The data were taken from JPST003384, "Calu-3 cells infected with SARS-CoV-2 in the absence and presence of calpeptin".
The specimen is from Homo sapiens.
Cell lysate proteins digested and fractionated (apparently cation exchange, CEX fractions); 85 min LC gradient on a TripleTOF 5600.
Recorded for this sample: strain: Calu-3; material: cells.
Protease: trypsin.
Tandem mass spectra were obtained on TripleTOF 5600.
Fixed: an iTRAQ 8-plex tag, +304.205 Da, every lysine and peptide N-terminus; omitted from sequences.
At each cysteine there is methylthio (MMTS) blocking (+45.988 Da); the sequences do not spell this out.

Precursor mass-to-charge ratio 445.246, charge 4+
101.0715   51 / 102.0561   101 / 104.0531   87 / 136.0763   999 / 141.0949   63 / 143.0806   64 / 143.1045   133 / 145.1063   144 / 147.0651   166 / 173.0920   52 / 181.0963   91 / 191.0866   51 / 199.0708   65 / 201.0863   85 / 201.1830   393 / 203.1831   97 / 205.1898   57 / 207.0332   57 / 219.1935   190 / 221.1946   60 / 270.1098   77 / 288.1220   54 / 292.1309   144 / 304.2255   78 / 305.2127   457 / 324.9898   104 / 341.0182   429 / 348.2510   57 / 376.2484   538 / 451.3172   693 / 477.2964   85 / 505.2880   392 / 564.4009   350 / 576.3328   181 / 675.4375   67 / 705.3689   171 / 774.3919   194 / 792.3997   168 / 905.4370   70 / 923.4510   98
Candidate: AEAESMYQIK
Estimated probability: 99%
Modified residues: only the fixed ones; Chemical formula: C64[13C]14H128N18[15N]2O24S; Calculated mass: 1776.9541 Da; Share of listed intensity explained: 68%; Backbone bonds with an ion: 8 of 9; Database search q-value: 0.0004; From protein: Keratin, type II cytoskeletal 8 (KRT8, P05787); Protein's organism: Homo sapiens
Assignments: 451.3172: y1; 564.4009: y2; 376.2484: b1; 505.2880: b2; 576.3328: b3; 705.3689: b4; 792.3997: b5; 923.4510: b6; 675.4375: y3-17; 774.3919: b5-18; 905.4370: b6-18; 348.2510: a1; 477.2964: a2; 173.0920: int. EA-28; 201.0863: int. EA; 292.1309: int. YQ; 101.0715: Imm-Q; 102.0561: Imm-E; 104.0531: Imm-M; 136.0763: Imm-Y; 305.2127: whole tag